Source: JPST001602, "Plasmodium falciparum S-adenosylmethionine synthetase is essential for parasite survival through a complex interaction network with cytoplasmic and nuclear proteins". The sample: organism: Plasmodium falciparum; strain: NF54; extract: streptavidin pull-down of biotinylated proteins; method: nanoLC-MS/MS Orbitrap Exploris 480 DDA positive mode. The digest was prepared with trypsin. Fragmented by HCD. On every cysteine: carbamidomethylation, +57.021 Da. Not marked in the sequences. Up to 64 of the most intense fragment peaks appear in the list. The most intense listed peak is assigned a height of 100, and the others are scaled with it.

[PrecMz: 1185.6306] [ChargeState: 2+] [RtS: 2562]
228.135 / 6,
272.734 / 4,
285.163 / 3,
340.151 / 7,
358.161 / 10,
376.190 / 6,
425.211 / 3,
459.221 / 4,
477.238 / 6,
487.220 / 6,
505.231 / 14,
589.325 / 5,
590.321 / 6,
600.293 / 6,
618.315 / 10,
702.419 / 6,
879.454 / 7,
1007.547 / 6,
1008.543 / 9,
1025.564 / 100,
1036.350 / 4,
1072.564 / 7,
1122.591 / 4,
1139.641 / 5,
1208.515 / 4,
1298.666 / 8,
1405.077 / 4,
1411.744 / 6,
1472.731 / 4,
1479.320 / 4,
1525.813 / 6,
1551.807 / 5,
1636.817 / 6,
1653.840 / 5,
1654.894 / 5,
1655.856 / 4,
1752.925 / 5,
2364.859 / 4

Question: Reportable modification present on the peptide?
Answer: No modifications to list.

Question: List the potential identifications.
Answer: EIDFIVQNLCIPPEINNTIK (prob. 99%)

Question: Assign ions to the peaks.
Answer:
- y5, 589.325
- y6 +I, 702.419
- y9 +PPE, 1025.564
- y11 +CI, 1298.666
- y12 +L, 1411.744
- y13 +N, 1525.813
- y14 +Q, 1653.840
- y15 +V, 1752.925
- b3 +EID, 358.161
- b4 +F, 505.231
- b5 +I, 618.315
- b9, 1072.564
- y9-H2O, 1007.547
- y9-NH3, 1008.543
- y14-NH3, 1636.817
- b3-H2O, 340.151
- b4-H2O, 487.220
- b5-H2O, 600.293
- a5, 590.321
- internal VQ, 228.135

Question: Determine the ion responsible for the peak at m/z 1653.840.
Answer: m/z 1653.840 is identified as y14, representing the last 14 residues (QNLCIPPEINNTIK), charge 1+.